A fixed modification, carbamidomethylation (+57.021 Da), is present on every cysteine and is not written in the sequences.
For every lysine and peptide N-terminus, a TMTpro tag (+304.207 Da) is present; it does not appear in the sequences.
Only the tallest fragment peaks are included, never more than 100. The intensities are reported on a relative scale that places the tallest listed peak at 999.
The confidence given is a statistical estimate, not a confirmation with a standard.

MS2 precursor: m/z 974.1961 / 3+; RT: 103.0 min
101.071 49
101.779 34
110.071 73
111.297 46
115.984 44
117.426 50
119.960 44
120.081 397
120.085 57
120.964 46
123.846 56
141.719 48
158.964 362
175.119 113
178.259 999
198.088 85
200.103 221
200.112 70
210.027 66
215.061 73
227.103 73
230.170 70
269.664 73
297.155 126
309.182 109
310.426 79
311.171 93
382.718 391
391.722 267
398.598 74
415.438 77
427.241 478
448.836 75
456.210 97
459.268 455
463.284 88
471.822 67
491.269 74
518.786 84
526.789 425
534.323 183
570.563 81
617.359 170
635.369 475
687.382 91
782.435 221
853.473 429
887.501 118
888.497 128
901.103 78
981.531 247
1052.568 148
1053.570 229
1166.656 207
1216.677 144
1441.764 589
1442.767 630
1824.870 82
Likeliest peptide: GTATFAQALQSVPETQVSILDNGLR (0.99)
Modified residues: only the fixed ones
Formula: C121[13C]7H211N33[15N]2O42
Calculated mass: 2919.5626 Da
Error: +1.3 ppm
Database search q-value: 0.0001
Protein: Cytochrome b-c1 complex subunit 1, mitochondrial (Uqcrc1, Q9CZ13)
Location: 34-58
Protein's organism: Mus musculus
Observed mass: 2919.566 Da
Stretches of unproven order: G1-T2, L9-V12, P13-V17, S18-I19, L20-D21, N22-L24
Fragment annotation: 175.119 -> y1, 459.268 -> y4, 687.382 -> y6, 887.501 -> y8, 1441.764 -> y13, 463.284 -> b2, 534.323 -> b3, 635.369 -> b4, 782.435 -> b5, 853.473 -> b6, 981.531 -> b7, 1052.568 -> b8, 617.359 -> b4-H2O, 456.210 -> PETQ internal, 101.071 -> Q immonium, 120.081 -> F immonium, 888.497 -> y8 isotope, 1442.767 -> y13 isotope

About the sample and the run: In terms of species, the sample is from Mus musculus. The protease used was trypsin. Acquired on Orbitrap Fusion Lumos with HCD.